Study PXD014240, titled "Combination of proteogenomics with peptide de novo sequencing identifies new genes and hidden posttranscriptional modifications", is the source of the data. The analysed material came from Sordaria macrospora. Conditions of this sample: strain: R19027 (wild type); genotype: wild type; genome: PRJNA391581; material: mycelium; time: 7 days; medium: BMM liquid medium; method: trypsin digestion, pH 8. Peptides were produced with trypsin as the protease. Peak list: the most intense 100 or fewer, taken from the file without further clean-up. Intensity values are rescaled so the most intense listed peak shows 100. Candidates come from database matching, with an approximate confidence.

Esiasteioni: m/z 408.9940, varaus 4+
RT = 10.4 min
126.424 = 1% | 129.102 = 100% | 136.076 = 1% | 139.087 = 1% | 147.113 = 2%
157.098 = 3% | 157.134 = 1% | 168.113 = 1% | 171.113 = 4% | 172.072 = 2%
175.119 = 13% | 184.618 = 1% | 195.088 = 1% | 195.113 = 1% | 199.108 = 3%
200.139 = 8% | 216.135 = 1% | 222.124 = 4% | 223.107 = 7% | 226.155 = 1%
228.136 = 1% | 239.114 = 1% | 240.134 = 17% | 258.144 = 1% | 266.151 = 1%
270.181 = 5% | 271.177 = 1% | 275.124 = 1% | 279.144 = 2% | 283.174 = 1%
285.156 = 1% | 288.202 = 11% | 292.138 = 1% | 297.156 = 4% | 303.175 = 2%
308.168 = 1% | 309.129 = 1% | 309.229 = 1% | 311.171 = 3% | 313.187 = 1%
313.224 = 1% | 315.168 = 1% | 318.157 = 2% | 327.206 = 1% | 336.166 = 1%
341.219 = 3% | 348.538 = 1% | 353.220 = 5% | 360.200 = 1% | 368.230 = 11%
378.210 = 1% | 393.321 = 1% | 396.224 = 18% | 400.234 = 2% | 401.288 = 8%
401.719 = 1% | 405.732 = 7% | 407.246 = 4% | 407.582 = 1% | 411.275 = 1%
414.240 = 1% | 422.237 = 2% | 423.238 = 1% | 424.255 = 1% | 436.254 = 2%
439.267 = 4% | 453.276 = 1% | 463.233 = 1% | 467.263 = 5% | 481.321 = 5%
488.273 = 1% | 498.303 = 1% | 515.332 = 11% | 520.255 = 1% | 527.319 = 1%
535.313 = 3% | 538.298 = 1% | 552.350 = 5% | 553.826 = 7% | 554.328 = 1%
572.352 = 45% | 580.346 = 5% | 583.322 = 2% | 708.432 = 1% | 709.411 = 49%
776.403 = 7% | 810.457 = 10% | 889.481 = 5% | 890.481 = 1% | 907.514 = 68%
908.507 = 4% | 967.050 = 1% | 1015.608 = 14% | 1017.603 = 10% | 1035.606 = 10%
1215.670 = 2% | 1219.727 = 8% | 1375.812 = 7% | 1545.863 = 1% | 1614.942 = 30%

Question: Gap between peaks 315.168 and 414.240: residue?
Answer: Gap: 99.072 | Match: valine (V) | Residue mass: 99.068

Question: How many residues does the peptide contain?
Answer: 15 residues.

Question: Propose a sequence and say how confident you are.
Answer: {"EKGVLAKPTHGNIIR": "99%"}

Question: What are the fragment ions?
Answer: 129.102 (int GV-28), 157.098 (int GV), 172.072 (int GN), 175.119 (y1), 195.088 (int HG), 199.108 (b4-17^2), 200.139 (int AK), 226.155 (int KP), 228.136 (int NI), 239.114 (int TH), 240.134 (b2-18), 258.144 (b2), 270.181 (int GVL), 271.177 (y2-17), 285.156 (int GNI), 288.202 (y2), 297.156 (b3-18), 303.175 (y8^3), 309.129 (int HGN), 313.224 (int LAK), 315.168 (b3), 318.157 (int PTH-18), 336.166 (int PTH), 341.219 (int NII), 396.224 (b4-18), 401.288 (y3), 405.732 (y7^2), 407.246 (y11^3), 407.582 (y11^3 isotope), 414.240 (b4), 498.303 (y4-17), 515.332 (y4), 527.319 (b5), 553.826 (y10^2), 554.328 (y10^2 isotope), 572.352 (y5), 580.346 (b6-18), 708.432 (b7-18), 709.411 (y6), 810.457 (y7), 907.514 (y8), 1017.603 (y9-18), 1035.606 (y9), 1219.727 (y11), 1375.812 (y13)

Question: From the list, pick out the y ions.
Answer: y1, y2, y3, y4, y5, y6, y7, y8, y9, y10, y11 and y13.

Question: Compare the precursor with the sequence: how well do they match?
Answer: Using the theoretical m/z of 408.9941, one obtains an error of -0.1 ppm.

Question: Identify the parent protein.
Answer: Ornithine aminotransferase (SMACR_02234, A0A8S8ZBE3), residues 403 to 417.